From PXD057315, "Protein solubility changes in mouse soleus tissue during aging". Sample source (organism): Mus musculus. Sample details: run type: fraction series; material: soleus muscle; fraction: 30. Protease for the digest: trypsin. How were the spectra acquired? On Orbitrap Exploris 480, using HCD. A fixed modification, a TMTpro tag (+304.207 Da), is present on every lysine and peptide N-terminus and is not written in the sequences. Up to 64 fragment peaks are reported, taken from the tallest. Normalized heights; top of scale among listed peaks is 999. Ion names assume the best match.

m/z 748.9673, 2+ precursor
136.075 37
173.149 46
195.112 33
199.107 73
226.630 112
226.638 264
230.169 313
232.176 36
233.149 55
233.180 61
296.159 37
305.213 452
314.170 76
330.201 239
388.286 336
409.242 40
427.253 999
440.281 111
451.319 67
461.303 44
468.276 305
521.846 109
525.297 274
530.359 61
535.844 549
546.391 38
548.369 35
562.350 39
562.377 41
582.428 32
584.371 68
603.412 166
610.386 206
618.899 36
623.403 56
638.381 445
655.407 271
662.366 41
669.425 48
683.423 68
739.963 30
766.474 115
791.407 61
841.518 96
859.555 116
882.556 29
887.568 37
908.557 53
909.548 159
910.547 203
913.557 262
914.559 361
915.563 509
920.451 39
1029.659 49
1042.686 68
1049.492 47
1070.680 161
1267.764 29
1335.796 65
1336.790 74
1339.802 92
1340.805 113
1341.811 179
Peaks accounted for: 136.075 (immonium Y); 195.112 (internal-PP); 199.107 (internal-PT); 233.149 (y2); 296.159 (internal-PPT); 305.213 (whole tag); 330.201 (y3); 409.242 (y4-H2O); 427.253 (y4); 440.281 (a1); 468.276 (b1); 525.297 (b2); 530.359 (internal-KP); 535.844 (b4 2+); 546.391 (internal-LK); 584.371 (b5 2+); 603.412 (internal-GLK); 610.386 (a3); 638.381 (b3); 683.423 (b7 2+); 739.963 (p-H2O 2+); 859.555 (y5); 1029.659 (y7); 1042.686 (a4); 1070.680 (b4)
Candidate: YGLKPPTL
Match confidence: 0.99
Formula: C59[13C]14H119N11[15N]4O17; Calculated monoisotopic mass: 1495.9259 Da; Share of listed intensity explained: 51%; Bond coverage: 7 of 7; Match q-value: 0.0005; Residues whose order the peaks leave open: none
Probable co-eluting peptide: LEDEEEM[+15.9949]NAELTAK/3 at m/z 749.38, with 451.319 (y1); 623.403 (y3); 662.366 (b3); 791.407 (b4); 920.451 (b5); 1049.492 (b6)